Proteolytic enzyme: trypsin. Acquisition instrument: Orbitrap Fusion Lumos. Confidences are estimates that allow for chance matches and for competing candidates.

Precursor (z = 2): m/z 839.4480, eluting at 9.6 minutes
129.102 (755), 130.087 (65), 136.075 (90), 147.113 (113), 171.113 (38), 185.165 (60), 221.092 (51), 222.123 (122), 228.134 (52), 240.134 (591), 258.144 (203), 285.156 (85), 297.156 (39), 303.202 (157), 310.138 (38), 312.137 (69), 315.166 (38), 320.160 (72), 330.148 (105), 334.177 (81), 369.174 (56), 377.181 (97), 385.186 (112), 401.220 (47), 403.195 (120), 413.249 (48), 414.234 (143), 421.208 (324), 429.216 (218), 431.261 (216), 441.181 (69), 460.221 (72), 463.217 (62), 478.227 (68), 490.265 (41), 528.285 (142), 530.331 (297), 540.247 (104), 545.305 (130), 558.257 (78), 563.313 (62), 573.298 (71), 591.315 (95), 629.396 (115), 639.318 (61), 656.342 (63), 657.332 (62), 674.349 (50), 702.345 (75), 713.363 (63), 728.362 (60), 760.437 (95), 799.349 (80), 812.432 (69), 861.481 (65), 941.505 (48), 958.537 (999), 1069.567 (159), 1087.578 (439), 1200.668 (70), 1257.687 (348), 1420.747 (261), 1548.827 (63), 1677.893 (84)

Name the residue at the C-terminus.
It is lysine (K).

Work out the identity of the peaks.
y1 at 147.11; y3 at 303.20; y4 at 431.26; y5 at 530.33; y6 at 629.40; y7 at 760.44; y8 at 861.48; y9 at 958.54; y10 at 1087.58; y11 at 1200.67; y12 at 1257.69; y13 at 1420.75; y14 at 1548.83; b2 at 258.14; b3 at 421.21; b4 at 478.23; b5 at 591.32; y1-H2O at 129.10; y1-NH3 at 130.09; y4-H2O at 413.25; y4-NH3 at 414.23; y9-NH3 at 941.51; y10-H2O at 1069.57; b2-H2O at 240.13; b3-H2O at 403.20; b4-H2O at 460.22; b5-H2O at 573.30; b6-H2O at 702.35; a5 at 563.31; precursor at 1677.89; int GI at 171.11; int YG at 221.09; int VQ at 228.13; int VQG at 285.16; int PTM-H2O at 312.14; int PTM at 330.15; int YGI at 334.18; int PTMV at 429.22; int YGIE at 463.22; int PTMVV at 528.29; int PTMVVQ at 656.34; immonium Y at 136.08

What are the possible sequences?
* EKYGIEPTMVVQGVK (0.99)

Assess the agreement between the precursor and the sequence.
The theoretical value, m/z 839.4476, yields a relative error of +0.4 ppm.

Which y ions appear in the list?
y1, y3, y4, y5, y6, y7, y8, y9, y10, y11, y12, y13 and y14.